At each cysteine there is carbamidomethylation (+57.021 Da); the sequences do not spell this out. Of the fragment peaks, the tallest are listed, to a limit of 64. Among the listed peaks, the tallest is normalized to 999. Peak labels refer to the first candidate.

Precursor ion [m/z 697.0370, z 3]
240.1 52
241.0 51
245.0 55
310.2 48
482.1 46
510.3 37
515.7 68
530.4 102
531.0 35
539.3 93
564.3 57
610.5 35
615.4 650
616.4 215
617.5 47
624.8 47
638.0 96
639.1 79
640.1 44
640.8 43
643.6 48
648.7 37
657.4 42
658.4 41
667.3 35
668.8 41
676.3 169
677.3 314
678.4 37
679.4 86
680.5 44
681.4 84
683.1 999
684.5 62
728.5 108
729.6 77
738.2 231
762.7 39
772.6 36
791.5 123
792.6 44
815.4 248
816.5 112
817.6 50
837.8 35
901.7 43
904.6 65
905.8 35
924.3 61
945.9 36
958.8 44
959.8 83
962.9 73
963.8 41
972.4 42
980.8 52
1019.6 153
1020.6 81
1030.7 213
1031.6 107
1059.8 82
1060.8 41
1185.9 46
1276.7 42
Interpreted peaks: 310.2 -> y_2; 539.3 -> y_4; 676.3 -> y_5; 791.5 -> y_6; 792.6 -> y_6 13C; 904.6 -> y_7; 905.8 -> y_7 13C; 924.3 -> y_16²⁺; 959.8 -> y_17²⁺; 1019.6 -> y_8; 1020.6 -> y_8 13C; 1276.7 -> y_11
Leading candidate: K(carb)ASEKLLGSIDIDHTQYK
Probability correct: 0.30
Could also be: KASEK(carb)LLGSIDIDHTQYK (prob. 0.25); (carb)-KASEKLLGSIDIDHTQYK (prob. 0.25)
The doubt is over which residue is modified.
Observed mass: 2088.089 Da

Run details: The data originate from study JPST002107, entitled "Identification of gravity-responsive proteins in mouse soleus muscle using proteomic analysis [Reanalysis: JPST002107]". The biological source of the sample is Mus musculus. Proteolysis: trypsin. Data were collected with CID fragmentation on LTQ Orbitrap Elite. Fragment m/z values are accurate only to about 0.5.